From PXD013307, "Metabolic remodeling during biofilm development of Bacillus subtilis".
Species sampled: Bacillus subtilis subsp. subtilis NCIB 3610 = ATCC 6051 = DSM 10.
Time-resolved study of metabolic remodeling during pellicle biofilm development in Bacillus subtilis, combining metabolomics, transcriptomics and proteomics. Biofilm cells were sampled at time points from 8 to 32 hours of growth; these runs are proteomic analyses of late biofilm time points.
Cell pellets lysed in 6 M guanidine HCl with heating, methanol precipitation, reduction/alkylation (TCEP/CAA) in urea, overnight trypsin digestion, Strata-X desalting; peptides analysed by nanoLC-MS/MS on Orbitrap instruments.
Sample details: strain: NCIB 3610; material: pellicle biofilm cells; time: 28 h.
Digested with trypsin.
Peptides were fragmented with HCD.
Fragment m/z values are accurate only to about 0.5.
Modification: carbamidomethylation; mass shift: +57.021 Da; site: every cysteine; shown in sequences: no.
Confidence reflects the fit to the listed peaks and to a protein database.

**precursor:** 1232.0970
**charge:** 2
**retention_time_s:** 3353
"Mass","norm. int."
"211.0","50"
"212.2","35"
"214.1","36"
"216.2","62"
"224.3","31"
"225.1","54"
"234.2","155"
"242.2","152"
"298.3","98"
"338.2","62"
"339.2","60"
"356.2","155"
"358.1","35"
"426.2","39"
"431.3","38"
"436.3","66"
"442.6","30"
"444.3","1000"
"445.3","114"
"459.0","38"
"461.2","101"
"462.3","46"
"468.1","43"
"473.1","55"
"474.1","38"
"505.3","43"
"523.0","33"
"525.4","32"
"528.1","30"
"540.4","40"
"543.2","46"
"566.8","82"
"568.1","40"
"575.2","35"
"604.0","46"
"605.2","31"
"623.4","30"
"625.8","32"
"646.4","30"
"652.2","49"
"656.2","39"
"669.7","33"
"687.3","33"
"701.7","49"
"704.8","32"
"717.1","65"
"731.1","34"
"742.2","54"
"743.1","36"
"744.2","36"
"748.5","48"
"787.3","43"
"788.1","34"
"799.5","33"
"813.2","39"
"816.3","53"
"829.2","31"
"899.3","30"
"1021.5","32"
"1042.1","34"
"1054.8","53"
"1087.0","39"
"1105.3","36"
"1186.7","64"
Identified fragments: 234.2 y2 +SK | 444.3 y4 +PI | 543.2 y5 +V | 242.2 b2 +QL | 356.2 b3 +N | 540.4 b5 +PS | 687.3 b6 +F | 816.3 b7 +E | 216.2 y2-H2O | 426.2 y4-H2O | 525.4 y5-H2O | 224.3 b2-H2O | 225.1 b2-NH3 | 338.2 b3-H2O | 436.3 b4-NH3 | 214.1 a2 | 445.3 y4 isotope
Likeliest peptide: QLNPSFEGETTPMEDMLVPISK
Assignment confidence: very strong
Mods: none; Chemical formula: C107H171N25O37S2; Monoisotopic mass: 2462.1709 Da; Precursor mass error: +3.5 ppm; Bond coverage: 8 of 21; From protein: Uncharacterized protein YhzB (yhzB, O31588); Location: 70-91; Neutral mass: 2462.179 Da; Order not shown by the fragments: Q1-L2, P4-S5, G8-L17, P19-I20, S21-K22